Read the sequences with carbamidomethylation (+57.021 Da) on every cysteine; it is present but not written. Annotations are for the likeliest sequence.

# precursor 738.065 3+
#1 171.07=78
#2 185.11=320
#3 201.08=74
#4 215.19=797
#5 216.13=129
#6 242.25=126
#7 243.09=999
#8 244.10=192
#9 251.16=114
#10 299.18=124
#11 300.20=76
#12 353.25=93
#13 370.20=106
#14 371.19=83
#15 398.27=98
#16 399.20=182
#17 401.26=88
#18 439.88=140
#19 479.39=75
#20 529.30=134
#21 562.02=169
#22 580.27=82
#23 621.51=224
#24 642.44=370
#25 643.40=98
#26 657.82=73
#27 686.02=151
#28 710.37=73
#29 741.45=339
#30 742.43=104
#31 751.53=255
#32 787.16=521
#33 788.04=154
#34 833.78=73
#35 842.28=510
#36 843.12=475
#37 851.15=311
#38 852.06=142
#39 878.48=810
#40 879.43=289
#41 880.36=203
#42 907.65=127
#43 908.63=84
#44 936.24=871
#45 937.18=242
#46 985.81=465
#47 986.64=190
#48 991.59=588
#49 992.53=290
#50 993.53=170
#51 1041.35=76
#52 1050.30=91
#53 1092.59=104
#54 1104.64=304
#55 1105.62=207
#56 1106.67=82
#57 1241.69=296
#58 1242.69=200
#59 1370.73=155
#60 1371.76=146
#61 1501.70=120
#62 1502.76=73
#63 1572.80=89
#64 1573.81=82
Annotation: y1 = 185.11, y3²⁺ = 201.08, a2 = 215.19, b2 = 243.09, y2 = 300.20, b4 = 399.20, y3 = 401.26, y7²⁺ = 439.88, y4 = 529.30, y10²⁺ = 621.51, y5 = 642.44, y5 13C = 643.40, y11²⁺ = 686.02, y6 = 741.45, y6 13C = 742.43, y12²⁺ = 751.53, y13²⁺ = 787.16, y14²⁺ = 851.15, y7 = 878.48, y7 13C = 879.43, y15²⁺ = 907.65, y16²⁺ = 936.24, y17²⁺ = 985.81, y8 = 991.59, y8 13C = 992.53, y18²⁺ = 1050.30, y9 = 1104.64, y9 13C = 1105.62, y10 = 1241.69, y10 13C = 1242.69, y11 = 1370.73, y11 13C = 1371.76, y12 = 1501.70, y12 13C = 1502.76, y13 = 1572.80, y13 13C = 1573.81
Sequence: LEVGIQAMEHLIHVLQTDR[+10.0083] [confident]
Molecular formula: C90[13C]6H160N24[15N]4O29S
Calculated mass: 2211.1709 Da
Source protein: General vesicular transport factor p115 (USO1, O60763)
Species: Homo sapiens

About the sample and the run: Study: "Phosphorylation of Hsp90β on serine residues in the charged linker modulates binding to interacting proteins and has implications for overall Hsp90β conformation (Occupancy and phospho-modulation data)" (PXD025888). This one is from Homo sapiens. Spectra were acquired on Orbitrap Fusion. MS2 resolution: low (0.5 m/z tolerance).